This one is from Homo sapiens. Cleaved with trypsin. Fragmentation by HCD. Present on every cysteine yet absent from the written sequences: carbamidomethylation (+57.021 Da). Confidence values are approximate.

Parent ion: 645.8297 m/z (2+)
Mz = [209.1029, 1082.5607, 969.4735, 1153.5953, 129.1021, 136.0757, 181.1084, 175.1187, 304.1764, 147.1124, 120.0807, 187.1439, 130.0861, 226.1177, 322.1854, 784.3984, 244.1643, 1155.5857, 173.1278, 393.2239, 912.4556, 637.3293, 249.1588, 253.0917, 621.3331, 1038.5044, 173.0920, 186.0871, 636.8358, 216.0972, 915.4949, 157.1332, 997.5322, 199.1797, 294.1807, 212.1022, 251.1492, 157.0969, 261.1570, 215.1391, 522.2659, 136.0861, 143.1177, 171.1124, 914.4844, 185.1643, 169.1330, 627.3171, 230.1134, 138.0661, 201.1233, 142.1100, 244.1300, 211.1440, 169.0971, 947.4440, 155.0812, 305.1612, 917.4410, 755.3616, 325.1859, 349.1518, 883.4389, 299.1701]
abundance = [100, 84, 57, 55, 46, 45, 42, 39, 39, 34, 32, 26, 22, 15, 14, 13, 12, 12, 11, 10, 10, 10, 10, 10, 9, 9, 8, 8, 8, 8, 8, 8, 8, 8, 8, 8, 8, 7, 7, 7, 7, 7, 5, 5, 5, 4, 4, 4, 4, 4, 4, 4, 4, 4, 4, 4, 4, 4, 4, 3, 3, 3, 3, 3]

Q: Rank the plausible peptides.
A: HALGQYVQ(deam)AFR (confidence 0.99)

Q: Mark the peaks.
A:
- 175.1187: y1
- 393.2239: y3
- 522.2659: y4
- 621.3331: y5
- 784.3984: y6
- 912.4556: y7
- 1082.5607: y9
- 1153.5953: y10
- 209.1029: b2
- 322.1854: b3
- 969.4735: b9
- 305.1612: y2-NH3
- 304.1764: b3-H2O
- 181.1084: a2
- 143.1177: internal-LG-CO
- 171.1124: internal-LG
- 186.0871: internal-GQ
- 299.1701: internal-LGQ
- 349.1518: internal-GQY
- 120.0807: immonium F
- 136.0757: immonium Y

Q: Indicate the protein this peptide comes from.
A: General transcription factor 3C polypeptide 3 (GTF3C3, Q9Y5Q9), residues 751 to 761.